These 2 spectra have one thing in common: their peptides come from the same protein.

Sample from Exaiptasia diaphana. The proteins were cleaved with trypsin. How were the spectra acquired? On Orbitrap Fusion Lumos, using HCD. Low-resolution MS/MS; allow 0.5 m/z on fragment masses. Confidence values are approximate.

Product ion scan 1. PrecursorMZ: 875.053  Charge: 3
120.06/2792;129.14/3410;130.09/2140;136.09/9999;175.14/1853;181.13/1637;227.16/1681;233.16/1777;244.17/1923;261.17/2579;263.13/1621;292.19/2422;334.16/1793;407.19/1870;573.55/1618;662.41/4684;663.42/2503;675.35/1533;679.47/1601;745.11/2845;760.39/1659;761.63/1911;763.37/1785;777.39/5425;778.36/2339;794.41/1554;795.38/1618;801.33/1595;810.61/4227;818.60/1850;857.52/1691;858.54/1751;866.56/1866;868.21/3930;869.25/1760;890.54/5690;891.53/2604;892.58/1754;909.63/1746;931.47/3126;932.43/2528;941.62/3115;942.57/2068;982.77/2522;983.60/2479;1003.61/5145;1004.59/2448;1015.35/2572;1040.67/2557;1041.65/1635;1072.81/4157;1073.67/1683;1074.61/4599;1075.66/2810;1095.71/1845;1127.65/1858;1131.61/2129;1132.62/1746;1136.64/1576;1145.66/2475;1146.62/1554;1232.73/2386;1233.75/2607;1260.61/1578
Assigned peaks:
- imm. Y, 136.09
- y7, 890.54
- y6, 777.39
- y8, 1003.61
- y5, 662.41
- y9, 1074.61
- y15 2+, 810.61
- y19 2+, 1072.81
- y16 2+, 868.21
- y1-H2O, 129.14
- y17 2+, 941.62
- y9 isotope, 1075.66
- imm. F, 120.06
- y7 isotope, 891.53
- y18 2+, 1015.35
- y5 isotope, 663.42
- y10, 1145.66
- y8 isotope, 1004.59
- y11, 1232.73
- y6 isotope, 778.36
- y10-H2O or y20-H2O 2+, 1127.65
- b3-H2O, 334.16
- b16-H2O 2+, 858.54
- y6-NH3, 760.39
- y20 2+, 1136.64
- y10 isotope, 1146.62
Top candidate: TSYQDFM(ox)DSANDSAALLDTEREK [near certain]

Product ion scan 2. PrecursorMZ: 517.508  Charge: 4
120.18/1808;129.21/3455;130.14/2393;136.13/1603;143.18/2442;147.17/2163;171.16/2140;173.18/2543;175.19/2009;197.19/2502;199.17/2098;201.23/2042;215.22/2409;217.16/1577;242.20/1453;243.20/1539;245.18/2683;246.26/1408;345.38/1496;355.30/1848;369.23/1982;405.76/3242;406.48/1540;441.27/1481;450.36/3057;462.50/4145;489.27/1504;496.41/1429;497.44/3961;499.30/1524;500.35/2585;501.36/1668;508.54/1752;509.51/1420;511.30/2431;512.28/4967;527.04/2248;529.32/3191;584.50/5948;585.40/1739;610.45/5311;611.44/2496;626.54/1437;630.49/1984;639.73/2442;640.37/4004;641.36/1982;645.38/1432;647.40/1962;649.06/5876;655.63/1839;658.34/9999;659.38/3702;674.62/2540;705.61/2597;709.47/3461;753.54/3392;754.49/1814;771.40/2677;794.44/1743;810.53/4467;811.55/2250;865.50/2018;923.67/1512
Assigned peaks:
- b5, 658.34
- y9 2+, 584.50
- y10 2+, 649.06
- y4, 610.45
- b4-NH3, 512.28
- y6, 810.53
- y7 2+, 462.50
- y3, 497.44
- b5 isotope, 659.38
- y5, 709.47
- y6 2+, 405.76
- b4, 529.32
- b6, 771.40
- y11 2+, 705.61
- y4 isotope, 611.44
- b4-H2O, 511.30
- y6 isotope, 811.55
- y8 2+, 527.04
- y1, 175.19
- y2, 369.23
- y5 2+, 355.30
- b8 2+, 508.54
- b8-H2O 2+, 499.30
- y7, 923.67
Top candidate: ERNEELEDELTVLQH(cam)R [very likely]

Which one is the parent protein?
Uncharacterized protein (A0A913WWE5).